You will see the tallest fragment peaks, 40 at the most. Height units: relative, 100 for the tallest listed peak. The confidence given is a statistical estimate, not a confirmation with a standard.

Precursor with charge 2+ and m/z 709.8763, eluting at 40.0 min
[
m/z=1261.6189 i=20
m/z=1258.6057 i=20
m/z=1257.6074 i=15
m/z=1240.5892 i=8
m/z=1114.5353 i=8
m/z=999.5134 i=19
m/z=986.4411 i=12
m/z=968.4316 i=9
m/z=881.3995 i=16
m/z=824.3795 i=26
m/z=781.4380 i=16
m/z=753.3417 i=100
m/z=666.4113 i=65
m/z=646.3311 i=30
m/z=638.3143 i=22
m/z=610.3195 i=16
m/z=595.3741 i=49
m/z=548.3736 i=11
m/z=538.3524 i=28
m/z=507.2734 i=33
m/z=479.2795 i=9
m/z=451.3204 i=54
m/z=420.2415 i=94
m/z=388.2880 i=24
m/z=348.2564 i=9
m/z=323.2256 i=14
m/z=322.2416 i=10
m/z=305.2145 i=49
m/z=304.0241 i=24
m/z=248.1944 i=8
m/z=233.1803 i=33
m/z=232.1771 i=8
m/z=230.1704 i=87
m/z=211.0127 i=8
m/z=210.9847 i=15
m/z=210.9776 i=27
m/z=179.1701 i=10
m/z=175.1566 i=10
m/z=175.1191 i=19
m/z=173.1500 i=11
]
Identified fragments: 451.3204 (y1 +K[TMTpro]); 538.3524 (y2 +S); 595.3741 (y3 +G); 666.4113 (y4 +A); 781.4380 (y5 +D); 999.5134 (y7 +SM); 420.2415 (b1 +[TMTpro]-D); 507.2734 (b2 +S); 638.3143 (b3 +M); 753.3417 (b4 +D); 824.3795 (b5 +A); 881.3995 (b6 +G); 968.4316 (b7 +S); 479.2795 (a2); 610.3195 (a3); 305.2145 (whole tag)
Proposed sequence: [TMTpro]-DSMDAGSK[TMTpro] (confidence 0.99)
Modifications: a TMTpro tag on the N-terminus and a TMTpro tag on K8 | Molecular formula: C46[13C]14H101N11[15N]4O21S | Theoretical neutral mass: 1417.7368 Da | Matched intensity: 58% | Protein: Protein FAM136A (Fam136a, B0BN94) | Neutral mass: 1417.738 Da | Residues whose order the peaks leave open: none

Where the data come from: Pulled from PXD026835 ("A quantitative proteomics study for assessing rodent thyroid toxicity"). The sample derives from Rattus norvegicus. Recorded for this sample: strain: Wistar (RjHan:WI), male; material: liver; fraction: 1. Digest: trypsin. Spectra from Q Exactive HF, fragmentation method HCD.